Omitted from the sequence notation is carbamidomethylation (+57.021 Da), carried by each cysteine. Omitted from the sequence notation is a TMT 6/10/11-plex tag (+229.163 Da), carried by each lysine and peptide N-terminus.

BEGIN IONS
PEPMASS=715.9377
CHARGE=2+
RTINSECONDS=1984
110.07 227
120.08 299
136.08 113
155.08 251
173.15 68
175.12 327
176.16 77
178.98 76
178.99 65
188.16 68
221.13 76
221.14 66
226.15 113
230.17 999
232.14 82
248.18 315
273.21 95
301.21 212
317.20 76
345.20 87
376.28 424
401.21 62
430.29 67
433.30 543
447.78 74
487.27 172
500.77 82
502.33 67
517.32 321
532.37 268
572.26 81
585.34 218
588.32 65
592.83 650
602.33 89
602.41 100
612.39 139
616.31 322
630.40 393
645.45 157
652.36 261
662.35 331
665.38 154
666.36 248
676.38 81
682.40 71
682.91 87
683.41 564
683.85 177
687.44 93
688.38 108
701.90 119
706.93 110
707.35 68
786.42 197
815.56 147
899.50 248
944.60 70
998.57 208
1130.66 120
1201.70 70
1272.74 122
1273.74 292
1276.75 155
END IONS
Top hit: AGEEVALVGK
Posterior probability: 99%
Mods: only the fixed ones | Intensity explained: 36% | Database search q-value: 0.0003 | Protein match: sulfate adenylyltransferase (sat, A0A6P1ZKR7) | Species: Oceanidesulfovibrio marinus | Measured neutral mass: 1429.861 Da
Assignments:
| m/z | ion |
|---|---|
| 230.17 | whole tag |
| 273.21 | a1 |
| 301.21 | b1 |
| 376.28 | y1 |
| 433.30 | y2 |
| 487.27 | b3 |
| 532.37 | y3 |
| 588.32 | a4 |
| 616.31 | b4 |
| 645.45 | y4 |
| 706.93 | precursor-H2O++ |
| 786.42 | b6 |
| 815.56 | y6 |
| 899.50 | b7 |
| 944.60 | y7 |
| 998.57 | b8 |
| 1130.66 | y9 |

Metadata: Species sampled: Oceanidesulfovibrio marinus. Recorded for this sample: run type: fraction series; strain: CS1; material: cells. Protease for the digest: trypsin. Instrument and fragmentation method: Q Exactive Plus, HCD.